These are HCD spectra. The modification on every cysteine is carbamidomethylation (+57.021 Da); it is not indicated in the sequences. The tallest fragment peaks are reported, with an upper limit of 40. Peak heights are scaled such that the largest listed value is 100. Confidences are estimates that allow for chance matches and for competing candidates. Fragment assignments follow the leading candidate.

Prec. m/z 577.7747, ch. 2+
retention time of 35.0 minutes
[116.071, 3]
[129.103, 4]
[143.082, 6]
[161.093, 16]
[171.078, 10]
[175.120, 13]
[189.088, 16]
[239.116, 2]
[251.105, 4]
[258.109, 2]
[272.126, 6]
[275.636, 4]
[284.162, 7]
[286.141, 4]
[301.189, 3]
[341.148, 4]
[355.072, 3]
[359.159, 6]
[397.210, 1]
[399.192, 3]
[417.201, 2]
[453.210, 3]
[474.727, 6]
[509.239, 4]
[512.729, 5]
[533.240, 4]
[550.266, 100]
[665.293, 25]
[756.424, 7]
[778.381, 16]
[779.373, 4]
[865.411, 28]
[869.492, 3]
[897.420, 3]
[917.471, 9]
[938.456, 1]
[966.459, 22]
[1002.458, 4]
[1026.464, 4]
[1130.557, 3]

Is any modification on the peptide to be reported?
Negative.

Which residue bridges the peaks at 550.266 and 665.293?
The difference is 115.027, which corresponds to aspartate (D), residue mass 115.027.

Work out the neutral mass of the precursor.
1153.535 Da, i.e. (m/z − 1.00728) × 2.

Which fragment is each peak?
175.120 (y1 +R); 453.210 (y3 +YD); 550.266 (y4 +P); 665.293 (y5 +D); 778.381 (y6 +L); 966.459 (y8 +TS); 189.088 (b2 +TS); 533.240 (y4-NH3); 474.727 (y8-H2O(2+)); 171.078 (b2-H2O); 272.126 (b3-H2O); 359.159 (b4-H2O); 161.093 (a2); 417.201 (TSLD internal)

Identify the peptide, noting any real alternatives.
TSTSLDPYDR (secure)

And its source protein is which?
RNA-binding protein 4 (RBM4, Q9BWF3), residues 265 to 274.

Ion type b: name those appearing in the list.
b2.

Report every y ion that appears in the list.
y1, y3, y4, y5, y6 and y8.